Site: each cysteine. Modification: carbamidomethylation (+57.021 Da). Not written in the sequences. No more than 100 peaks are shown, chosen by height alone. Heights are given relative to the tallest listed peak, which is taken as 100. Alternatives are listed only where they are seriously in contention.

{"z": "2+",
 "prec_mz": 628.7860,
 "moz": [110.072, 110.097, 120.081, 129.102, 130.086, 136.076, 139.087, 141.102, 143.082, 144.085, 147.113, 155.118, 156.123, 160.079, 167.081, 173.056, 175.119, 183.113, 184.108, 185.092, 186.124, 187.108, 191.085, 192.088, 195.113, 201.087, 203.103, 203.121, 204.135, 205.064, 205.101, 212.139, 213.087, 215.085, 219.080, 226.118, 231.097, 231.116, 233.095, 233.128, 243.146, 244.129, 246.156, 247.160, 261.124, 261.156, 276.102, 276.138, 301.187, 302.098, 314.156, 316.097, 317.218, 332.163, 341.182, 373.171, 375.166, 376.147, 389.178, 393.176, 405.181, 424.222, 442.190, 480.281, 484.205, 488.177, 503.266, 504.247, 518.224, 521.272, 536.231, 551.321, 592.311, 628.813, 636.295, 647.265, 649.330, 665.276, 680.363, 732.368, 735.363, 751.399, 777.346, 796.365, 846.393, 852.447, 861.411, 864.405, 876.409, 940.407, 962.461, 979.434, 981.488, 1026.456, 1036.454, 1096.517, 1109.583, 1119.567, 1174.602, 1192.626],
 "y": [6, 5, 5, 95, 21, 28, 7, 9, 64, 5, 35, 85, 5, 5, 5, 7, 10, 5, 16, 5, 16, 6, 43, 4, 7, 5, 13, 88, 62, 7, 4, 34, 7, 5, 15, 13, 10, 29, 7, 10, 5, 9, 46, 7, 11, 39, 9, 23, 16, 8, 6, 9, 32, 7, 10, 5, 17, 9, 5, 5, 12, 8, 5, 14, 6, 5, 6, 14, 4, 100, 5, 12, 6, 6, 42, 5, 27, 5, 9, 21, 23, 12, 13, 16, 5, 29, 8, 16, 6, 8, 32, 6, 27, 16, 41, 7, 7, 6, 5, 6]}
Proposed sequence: VMTEM(ox)GAPYNK, 99%
Calculated mass: 1255.5577 Da; Matched intensity: 39%; Bonds covered: 9 of 10; Order not shown by the fragments: V1-M2
Peak annotations: 147.11 -> y1; 261.16 -> y2; 424.22 -> y3; 521.27 -> y4; 592.31 -> y5; 649.33 -> y6; 796.37 -> y7; 1026.46 -> y9; 231.12 -> b2; 332.16 -> b3; 129.10 -> y1-H2O; 130.09 -> y1-NH3; 243.15 -> y2-H2O; 244.13 -> y2-NH3; 504.25 -> y4-NH3; 732.37 -> y7-CH4SO; 861.41 -> y8-CH4SO; 962.46 -> y9-CH4SO; 314.16 -> b3-H2O; 203.12 -> a2; 226.12 -> int(GAP); 276.10 -> int(M(ox)GA); 375.17 -> int(PYN); 136.08 -> imm. Y

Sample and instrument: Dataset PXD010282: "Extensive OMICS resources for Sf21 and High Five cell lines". The study covers Spodoptera frugiperda and Trichoplusia ni. For digestion, trypsin was used. Note that fragments of known charge are reported as if singly charged.